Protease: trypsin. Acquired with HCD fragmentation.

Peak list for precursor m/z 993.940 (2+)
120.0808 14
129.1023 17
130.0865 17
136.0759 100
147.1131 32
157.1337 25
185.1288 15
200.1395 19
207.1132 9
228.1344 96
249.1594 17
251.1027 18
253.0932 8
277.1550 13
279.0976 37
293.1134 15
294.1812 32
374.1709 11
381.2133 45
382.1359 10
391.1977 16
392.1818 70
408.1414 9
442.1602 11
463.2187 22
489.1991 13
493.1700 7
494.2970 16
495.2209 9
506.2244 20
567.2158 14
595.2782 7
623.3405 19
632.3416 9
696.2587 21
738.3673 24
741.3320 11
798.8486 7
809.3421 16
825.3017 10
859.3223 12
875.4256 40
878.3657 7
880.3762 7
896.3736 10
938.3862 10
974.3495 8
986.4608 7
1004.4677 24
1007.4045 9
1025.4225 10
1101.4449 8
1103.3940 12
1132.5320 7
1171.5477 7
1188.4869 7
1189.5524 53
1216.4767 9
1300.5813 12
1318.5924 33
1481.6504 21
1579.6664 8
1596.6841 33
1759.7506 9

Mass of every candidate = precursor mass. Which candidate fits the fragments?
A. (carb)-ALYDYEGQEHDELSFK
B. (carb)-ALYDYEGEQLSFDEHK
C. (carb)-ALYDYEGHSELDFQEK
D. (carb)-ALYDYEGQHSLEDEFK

A, i.e. (carb)-ALYDYEGQEHDELSFK. Looking at matched b and y ions, we get 21 for A, 15 for B, 14 for C and 16 for D.

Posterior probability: 0.99
Annotated peaks:
immonium F 120.0808
y1-H2O 129.1023
y1-NH3 130.0865
immonium Y 136.0759
y1 147.1131
a2 200.1395
b2 228.1344
int(YD-CO) 251.1027
int(HD) 253.0932
y2-NH3 277.1550
int(YD) 279.0976
int(YE) 293.1134
y2 294.1812
y3 381.2133
int(EHD) 382.1359
b3 391.1977
int(LYD) 392.1818
int(DYE) 408.1414
int(YDY) 442.1602
y4 494.2970
int(HDEL) 495.2209
b4 506.2244
y10 2+ 595.2782
y5 623.3405
y6 738.3673
y12 2+ 741.3320
y13 2+ 798.8486
y7 875.4256
y14 2+ 880.3762
y8-H2O 986.4608
y8 1004.4677
y9 1132.5320
y10-H2O 1171.5477
y10 1189.5524
y11-H2O 1300.5813
y11 1318.5924
y12 1481.6504
y13-NH3 1579.6664
y13 1596.6841
y14 1759.7506